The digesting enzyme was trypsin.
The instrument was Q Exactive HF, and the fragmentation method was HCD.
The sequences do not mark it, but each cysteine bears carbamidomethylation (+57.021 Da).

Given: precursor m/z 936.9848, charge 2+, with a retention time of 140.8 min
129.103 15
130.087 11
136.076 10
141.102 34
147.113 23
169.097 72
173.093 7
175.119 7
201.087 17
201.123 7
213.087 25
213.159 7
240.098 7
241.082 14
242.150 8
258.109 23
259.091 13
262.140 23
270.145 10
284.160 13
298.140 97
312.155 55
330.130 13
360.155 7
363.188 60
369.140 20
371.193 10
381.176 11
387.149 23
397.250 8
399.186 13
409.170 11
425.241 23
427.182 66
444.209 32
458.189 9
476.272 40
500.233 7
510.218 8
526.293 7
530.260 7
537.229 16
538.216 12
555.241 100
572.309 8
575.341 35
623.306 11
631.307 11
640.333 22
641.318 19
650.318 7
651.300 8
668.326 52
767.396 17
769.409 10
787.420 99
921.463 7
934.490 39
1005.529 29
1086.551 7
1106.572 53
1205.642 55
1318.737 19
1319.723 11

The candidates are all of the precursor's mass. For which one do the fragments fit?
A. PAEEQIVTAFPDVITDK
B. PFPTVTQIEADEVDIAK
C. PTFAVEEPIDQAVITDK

A: PAEEQIVTAFPDVITDK. Matched b and y ions stand at 18 for A, 1 for B and 5 for C.

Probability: 99%
Fragment assignments:
- y1-H2O, 129.103
- y1-NH3, 130.087
- a2, 141.102
- y1, 147.113
- b2, 169.097
- int. TA, 173.093
- int. AE, 201.087
- int. VT, 201.123
- int. PD, 213.087
- int. IV, 213.159
- int. EQ-H2O, 240.098
- int. EE-H2O, 241.082
- int. QI, 242.150
- int. EQ, 258.109
- int. EE, 259.091
- y2, 262.140
- a3, 270.145
- b3, 298.140
- int. PDV, 312.155
- int. AEE, 330.130
- int. FPD, 360.155
- y3, 363.188
- int. EEQ-H2O, 369.140
- int. EQI, 371.193
- int. EEQ, 387.149
- a4, 399.186
- b4-H2O, 409.170
- int. PDVI, 425.241
- b4, 427.182
- int. AEEQ, 458.189
- y4, 476.272
- int. EEQI, 500.233
- b5-H2O, 537.229
- b5-NH3, 538.216
- b5, 555.241
- y5, 575.341
- a6, 640.333
- int. PDVITD, 641.318
- b6-H2O, 650.318
- b6-NH3, 651.300
- b6, 668.326
- b7, 767.396
- y7-H2O, 769.409
- y7, 787.420
- b9-H2O, 921.463
- y8, 934.490
- y9, 1005.529
- b10, 1086.551
- y10, 1106.572
- y11, 1205.642
- y12, 1318.737